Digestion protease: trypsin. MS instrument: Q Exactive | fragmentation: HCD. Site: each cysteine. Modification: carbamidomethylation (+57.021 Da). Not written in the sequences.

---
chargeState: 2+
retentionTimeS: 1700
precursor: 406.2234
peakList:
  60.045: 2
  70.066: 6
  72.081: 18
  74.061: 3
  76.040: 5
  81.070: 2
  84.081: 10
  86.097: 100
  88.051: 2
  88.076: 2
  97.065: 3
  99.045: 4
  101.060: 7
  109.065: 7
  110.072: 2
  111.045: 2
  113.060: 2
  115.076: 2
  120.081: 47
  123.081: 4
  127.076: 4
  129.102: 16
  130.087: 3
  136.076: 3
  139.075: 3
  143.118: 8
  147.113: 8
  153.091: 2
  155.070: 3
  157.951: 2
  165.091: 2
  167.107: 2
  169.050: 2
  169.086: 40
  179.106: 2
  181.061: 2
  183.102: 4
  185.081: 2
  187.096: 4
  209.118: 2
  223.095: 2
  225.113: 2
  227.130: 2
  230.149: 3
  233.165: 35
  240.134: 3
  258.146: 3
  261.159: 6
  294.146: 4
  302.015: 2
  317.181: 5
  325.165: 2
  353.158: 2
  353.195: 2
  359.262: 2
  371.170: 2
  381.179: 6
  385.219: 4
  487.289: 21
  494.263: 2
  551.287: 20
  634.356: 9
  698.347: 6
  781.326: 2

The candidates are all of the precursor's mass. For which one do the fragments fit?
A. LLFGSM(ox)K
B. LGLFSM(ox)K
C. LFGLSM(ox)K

Option: C; peptide: LFGLSM(ox)K. Matches (b and y ions) = 4 for A, 4 for B and 7 for C.

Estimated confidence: 0.99
What each peak is:
| m/z | ion |
|---|---|
| 60.045 | imm(S) |
| 84.081 | imm(K-NH3) |
| 86.097 | imm(L/I) |
| 120.081 | imm(F) |
| 129.102 | y1-H2O |
| 130.087 | y1-NH3 |
| 147.113 | y1 |
| 230.149 | y2-CH4SO |
| 233.165 | a2 |
| 240.134 | int GLS-H2O |
| 258.146 | int GLS |
| 261.159 | b2 |
| 294.146 | y2 |
| 317.181 | y3-CH4SO |
| 381.179 | y3 |
| 487.289 | y5-CH4SO |
| 494.263 | y4 |
| 551.287 | y5 |
| 634.356 | y6-CH4SO |
| 698.347 | y6 |